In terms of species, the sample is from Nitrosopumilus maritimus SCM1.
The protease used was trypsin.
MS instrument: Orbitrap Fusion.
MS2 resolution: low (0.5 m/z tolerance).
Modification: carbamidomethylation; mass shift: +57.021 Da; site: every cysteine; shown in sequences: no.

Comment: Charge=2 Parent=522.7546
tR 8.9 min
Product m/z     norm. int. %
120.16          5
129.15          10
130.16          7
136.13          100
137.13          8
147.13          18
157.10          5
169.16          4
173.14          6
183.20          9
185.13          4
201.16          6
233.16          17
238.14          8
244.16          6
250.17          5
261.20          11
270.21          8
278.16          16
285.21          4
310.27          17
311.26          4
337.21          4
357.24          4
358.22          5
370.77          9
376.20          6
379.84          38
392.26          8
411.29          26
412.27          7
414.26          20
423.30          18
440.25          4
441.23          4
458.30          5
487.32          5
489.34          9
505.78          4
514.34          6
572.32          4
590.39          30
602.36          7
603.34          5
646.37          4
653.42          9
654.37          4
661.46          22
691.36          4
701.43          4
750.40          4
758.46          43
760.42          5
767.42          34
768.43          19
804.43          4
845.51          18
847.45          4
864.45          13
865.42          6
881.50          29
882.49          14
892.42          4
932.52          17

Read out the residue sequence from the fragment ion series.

With a charge of 2+, the precursor at m/z 522.7546 amounts to 1043.495 Da as a neutral molecule.

y ladder from the C-terminus, baseline water + proton = 19.018:
y1 147.13: +128.11 = K/Q
y2 310.27: +163.14 = Y
y3 411.29: +101.02 = T
y5 653.42: +242.13 = a gap, perhaps E + L/I, or K/Q + N
y6 767.42: +114.00 = N
y7 881.50: +114.08 = N
Last y -> MH+ (whole peptide): 163.00 = Y

b ions: N-terminus first, starting mass one proton (1.007):
b2 278.16: +277.15 = a gap, perhaps N + Y
b3 392.26: +114.10 = N

What the steps support is YNN[242.13 Da]TY(K/Q); they leave the rest open.

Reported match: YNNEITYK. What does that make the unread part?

Gap 242.13 -> EI (242.127)
The whole peptide comes to 1043.492 Da, against 1043.495 measured.

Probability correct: 0.99
Explained peaks: 147.13 [y1]; 310.27 [y2]; 411.29 [y3]; 653.42 [y5]; 767.42 [y6]; 881.50 [y7]; 441.23 [y7++]; 278.16 [b2]; 392.26 [b3]; 129.15 [y1-H2O]; 750.40 [y6-NH3]; 864.45 [y7-NH3]; 261.20 [b2-NH3]; 250.17 [a2]; 412.27 [y3 iso1]; 654.37 [y5 iso1]; 768.43 [y6 iso1]; 865.42 [y7-NH3 iso1]; 882.49 [y7 iso1]